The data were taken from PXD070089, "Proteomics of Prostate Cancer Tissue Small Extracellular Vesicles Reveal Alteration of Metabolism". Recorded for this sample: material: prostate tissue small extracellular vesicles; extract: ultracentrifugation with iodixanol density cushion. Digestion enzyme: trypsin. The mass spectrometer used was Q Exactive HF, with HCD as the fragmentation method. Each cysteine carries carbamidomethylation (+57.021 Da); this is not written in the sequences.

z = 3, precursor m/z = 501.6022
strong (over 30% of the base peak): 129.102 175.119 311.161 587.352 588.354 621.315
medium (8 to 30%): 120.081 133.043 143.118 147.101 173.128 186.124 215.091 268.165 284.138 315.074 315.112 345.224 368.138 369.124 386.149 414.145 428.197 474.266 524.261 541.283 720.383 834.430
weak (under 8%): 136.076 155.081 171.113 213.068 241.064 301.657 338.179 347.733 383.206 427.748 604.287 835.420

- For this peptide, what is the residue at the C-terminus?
  Arginine, written R.

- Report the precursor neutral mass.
  That works out to 1501.785 Da: (m/z − 1.00728) × 3.

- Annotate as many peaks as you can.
  * 175.119 = y1 +R
* 338.179 = y2 +Y
* 524.261 = y3 +W
* 621.315 = y4 +P
* 311.161 = y4^2+
* 720.383 = y5 +V
* 834.430 = y6 +N
* 315.112 = b3 +CPG
* 428.197 = b4 +L
* 541.283 = b5 +L
* 604.287 = y4-17
* 383.206 = b7-18^2+
* 133.043 = a1
* 143.118 = int. GL-28
* 155.081 = int. PG
* 171.113 = int. GL
* 268.165 = int. PGL
* 284.138 = int. PW
* 136.076 = Imm-Y

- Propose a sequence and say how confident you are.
  CPGLLKNVPWYR
Conf.: 99%

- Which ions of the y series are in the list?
  y1, y2, y3, y4, y5 and y6.